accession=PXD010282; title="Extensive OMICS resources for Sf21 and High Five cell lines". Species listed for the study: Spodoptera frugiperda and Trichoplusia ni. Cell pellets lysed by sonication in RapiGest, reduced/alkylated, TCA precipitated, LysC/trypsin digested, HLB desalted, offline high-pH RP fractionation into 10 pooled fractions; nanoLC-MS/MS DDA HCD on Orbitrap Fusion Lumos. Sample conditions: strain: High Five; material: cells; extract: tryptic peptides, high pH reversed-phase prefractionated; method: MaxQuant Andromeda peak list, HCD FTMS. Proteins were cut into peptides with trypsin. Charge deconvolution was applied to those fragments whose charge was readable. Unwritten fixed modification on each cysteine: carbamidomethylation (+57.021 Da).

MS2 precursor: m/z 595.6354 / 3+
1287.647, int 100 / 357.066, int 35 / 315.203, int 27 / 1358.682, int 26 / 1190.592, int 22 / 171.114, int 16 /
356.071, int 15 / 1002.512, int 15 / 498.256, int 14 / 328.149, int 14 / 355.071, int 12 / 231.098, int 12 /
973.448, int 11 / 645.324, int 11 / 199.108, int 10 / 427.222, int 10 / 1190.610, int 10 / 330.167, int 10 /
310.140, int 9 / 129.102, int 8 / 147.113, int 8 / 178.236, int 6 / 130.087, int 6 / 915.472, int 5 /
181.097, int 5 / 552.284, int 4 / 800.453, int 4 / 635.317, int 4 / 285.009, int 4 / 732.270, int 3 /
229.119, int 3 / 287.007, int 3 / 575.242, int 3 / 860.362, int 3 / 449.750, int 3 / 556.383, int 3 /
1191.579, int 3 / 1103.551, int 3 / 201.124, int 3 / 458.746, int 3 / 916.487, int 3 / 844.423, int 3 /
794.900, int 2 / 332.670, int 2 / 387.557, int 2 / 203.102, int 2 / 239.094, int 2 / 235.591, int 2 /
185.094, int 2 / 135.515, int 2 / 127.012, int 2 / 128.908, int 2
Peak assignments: 129.10 is y(1)-H2O, 130.09 is y(1)-NH3, 147.11 is y(1), 171.11 is a(2), 181.10 is b(2)-H2O, 185.09 is int PS, 199.11 is b(2), 201.12 is y(2)-NH3, 203.10 is int TE-CO, 229.12 is int EV, 231.10 is int TE, 310.14 is b(3)-H2O, 315.20 is y(3), 328.15 is b(3), 330.17 is int TEV, 427.22 is b(4), 498.26 is b(5), 552.28 is y(10)^2, 556.38 is y(5), 635.32 is y(12)-H2O^2, 800.45 is y(7), 844.42 is y(16)^2, 915.47 is y(8), 1002.51 is y(9), 1103.55 is y(10), 1190.59 is y(11), 1287.65 is y(12), 1358.68 is y(13)
Candidates:
#1 PTEVAPSTSDEDKLPAK - 0.99
Modifications: none
Formula: C76H125N19O30
Precursor mass error: +0.2 ppm
Matched intensity: 71%
Protein match: Nesprin-1-like isoform X1 (LOC113497210, A0A7E5VVT2)
Position in protein: 10764-10780
Stretches of unproven order: E11-D12, K13-L14, P15-A16